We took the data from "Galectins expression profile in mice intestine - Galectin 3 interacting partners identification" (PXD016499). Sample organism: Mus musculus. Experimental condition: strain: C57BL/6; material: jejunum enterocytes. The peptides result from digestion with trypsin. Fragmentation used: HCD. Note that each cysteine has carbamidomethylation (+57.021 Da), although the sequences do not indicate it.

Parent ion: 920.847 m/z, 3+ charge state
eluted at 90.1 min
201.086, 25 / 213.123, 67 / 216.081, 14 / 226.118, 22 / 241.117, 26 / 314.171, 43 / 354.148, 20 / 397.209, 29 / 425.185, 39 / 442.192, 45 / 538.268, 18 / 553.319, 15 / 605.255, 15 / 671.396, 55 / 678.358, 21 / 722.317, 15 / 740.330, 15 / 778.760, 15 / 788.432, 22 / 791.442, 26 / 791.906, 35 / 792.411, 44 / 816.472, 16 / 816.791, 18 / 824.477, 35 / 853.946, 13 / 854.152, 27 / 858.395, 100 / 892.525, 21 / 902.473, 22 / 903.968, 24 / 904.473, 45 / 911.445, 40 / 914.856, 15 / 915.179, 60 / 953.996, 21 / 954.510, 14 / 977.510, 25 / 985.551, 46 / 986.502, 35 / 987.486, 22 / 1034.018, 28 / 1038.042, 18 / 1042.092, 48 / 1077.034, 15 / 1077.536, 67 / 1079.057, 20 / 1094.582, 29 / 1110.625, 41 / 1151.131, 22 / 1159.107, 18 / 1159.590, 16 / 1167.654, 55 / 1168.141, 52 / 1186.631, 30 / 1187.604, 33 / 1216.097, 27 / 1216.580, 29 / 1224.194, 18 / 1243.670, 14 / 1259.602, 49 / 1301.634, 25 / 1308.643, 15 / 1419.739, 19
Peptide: AEIINHLADLLTDQREEILLANKK (confidence 0.99)
Elemental formula: C121H206N34O39
Calculated monoisotopic mass: 2759.5181 Da
Explained intensity: 34%
Bond coverage: 13 of 23
Protein: Delta-1-pyrroline-5-carboxylate synthase (Aldh18a1, Q9Z110)
Location: 386-409
Observed mass: 2759.519 Da
Order not fixed by the main ion series: A1-E2, A8-D9, L10-D13, Q14-I18
Assigned peaks: 201.086 b2, 314.171 b3, 671.396 y11^2, 678.358 b6, 791.442 b7, 854.152 y22^3, 892.525 y15^2, 914.856 parent-H2O^3, 915.179 parent-NH3^3, 977.510 b9, 985.551 y17^2, 1038.042 b18^2, 1042.092 y18^2, 1094.582 b19^2, 1110.625 y19^2, 1151.131 b20^2, 1167.654 y20^2, 1186.631 b21^2, 1224.194 y21^2, 1243.670 b22^2, 1419.739 b13